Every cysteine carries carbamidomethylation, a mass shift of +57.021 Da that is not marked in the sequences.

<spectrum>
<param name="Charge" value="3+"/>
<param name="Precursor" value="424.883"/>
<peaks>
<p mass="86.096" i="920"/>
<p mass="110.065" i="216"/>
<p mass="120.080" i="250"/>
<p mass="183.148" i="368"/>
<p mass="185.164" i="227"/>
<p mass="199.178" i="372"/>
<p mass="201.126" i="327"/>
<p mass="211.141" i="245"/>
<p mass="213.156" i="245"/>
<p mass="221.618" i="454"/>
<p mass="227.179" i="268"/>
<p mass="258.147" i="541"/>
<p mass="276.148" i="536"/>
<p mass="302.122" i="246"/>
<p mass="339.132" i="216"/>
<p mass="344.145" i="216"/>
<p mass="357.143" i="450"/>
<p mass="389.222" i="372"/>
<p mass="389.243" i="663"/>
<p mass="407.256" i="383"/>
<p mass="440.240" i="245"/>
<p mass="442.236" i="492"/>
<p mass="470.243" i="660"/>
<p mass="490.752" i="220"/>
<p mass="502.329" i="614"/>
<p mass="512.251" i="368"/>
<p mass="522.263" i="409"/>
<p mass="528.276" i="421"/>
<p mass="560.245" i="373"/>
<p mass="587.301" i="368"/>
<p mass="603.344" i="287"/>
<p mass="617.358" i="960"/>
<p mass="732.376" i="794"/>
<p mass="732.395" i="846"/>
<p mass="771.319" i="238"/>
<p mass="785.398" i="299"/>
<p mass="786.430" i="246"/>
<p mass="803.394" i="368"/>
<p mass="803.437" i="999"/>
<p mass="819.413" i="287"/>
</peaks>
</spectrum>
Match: DGSPIADDLLEK
Estimated confidence: fairly high
Could also be: n/a
Modified residues: none | Chemical formula: C54H89N13O22 | Species: Homo sapiens | Observed mass: 1271.627 Da | Residues whose order the peaks leave open: D1-P4, L10-K12
Marked peaks: y3 (389.243); y4 (502.329); y5 (617.358); y6 (732.376); y7 (803.437); b4 (357.143); b8 (771.319); y2-H2O (258.147); y7-H2O (785.398); b4-H2O (339.132); imm(L/I) (86.096)

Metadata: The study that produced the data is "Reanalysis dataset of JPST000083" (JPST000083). This one is from Homo sapiens. Conditions of this sample: strain: 414C2 induced pluripotent stem cell line; material: cells. Digestion was done with trypsin. Measured on TripleTOF 5600.